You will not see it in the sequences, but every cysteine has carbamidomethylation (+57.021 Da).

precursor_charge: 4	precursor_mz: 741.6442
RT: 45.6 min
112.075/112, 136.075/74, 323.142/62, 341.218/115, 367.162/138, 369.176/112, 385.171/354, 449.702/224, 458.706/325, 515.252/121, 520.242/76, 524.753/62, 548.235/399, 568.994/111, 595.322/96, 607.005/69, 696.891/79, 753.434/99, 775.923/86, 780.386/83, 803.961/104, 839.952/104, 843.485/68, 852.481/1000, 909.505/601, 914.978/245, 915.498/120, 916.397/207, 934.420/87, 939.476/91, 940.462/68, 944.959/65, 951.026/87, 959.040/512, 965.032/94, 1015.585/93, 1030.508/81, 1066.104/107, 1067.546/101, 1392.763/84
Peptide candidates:
#1 (ac)-PSSAYPSTTIVNPTIVLLQHNREQQK | good, 90%
Modified residues: acetylation on the N-terminus; Chemical formula: C130H211N37O42; Intensity explained: 67%; Protein: Sorbin and SH3 domain-containing protein 1 (SORBS1, Q9BX66); Protein positions: 297-322; Precursor neutral mass: 2962.548 Da
Identified fragments:
112.075/112 <a1+>, 136.075/74 <immonium Y>, 323.142/62 <unassigned>, 341.218/115 <unassigned>, 367.162/138 <b4-H2O+>, 369.176/112 <unassigned>, 385.171/354 <b4+>, 449.702/224 <unassigned>, 458.706/325 <unassigned>, 515.252/121 <y4-NH3+>, 520.242/76 <a5+>, 524.753/62 <unassigned>, 548.235/399 <b5+>, 568.994/111 <unassigned>, 595.322/96 <unassigned>, 607.005/69 <unassigned>, 696.891/79 <y11++>, 753.434/99 <y12++>, 775.923/86 <unassigned>, 780.386/83 <unassigned>, 803.961/104 <y13++>, 839.952/104 <unassigned>, 843.485/68 <y14-H2O++>, 852.481/1000 <y14++>, 909.505/601 <y15++>, 914.978/245 <unassigned>, 915.498/120 <unassigned>, 916.397/207 <b9-H2O+>, 934.420/87 <b9+>, 939.476/91 <y7+>, 940.462/68 <unassigned>, 944.959/65 <unassigned>, 951.026/87 <unassigned>, 959.040/512 <y16++>, 965.032/94 <unassigned>, 1015.585/93 <y17++>, 1030.508/81 <unassigned>, 1066.104/107 <y18++>, 1067.546/101 <y8+>, 1392.763/84 <y11+>

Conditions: Sample species: Homo sapiens. Digestion protease: trypsin. Fragmentation was done with HCD.